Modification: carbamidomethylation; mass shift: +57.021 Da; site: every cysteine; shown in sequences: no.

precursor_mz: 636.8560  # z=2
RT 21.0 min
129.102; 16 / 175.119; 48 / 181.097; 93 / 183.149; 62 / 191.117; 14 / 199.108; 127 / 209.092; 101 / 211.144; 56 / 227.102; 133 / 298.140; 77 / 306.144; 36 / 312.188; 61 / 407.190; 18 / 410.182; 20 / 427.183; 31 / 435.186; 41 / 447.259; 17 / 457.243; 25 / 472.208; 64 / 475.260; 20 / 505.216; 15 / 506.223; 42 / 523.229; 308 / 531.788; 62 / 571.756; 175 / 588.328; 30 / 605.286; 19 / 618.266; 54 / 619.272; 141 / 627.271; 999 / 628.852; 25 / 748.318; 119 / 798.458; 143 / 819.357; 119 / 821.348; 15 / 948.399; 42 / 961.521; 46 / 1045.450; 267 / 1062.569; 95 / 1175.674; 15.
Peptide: PLTYPVRQNGK
Probability: 90%
PTMs: none
Formula: C57H93N17O16
Calculated monoisotopic mass: 1271.6986 Da
Precursor mass error: -0.9 ppm
Explained intensity: 17%
Order taken from the database: P5-K11
Fragment ions: 129.102 y_1-H2O, 183.149 a_2, 211.144 b_2, 312.188 b_3, 447.259 a_4, 457.243 b_4-H2O, 475.260 b_4, 531.788 y_9²⁺, 588.328 y_10²⁺, 798.458 y_7, 961.521 y_8, 1062.569 y_9

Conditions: Conditions of this sample: run type: standard. Peptides were fragmented with HCD. These are synthetic peptides, not a digest.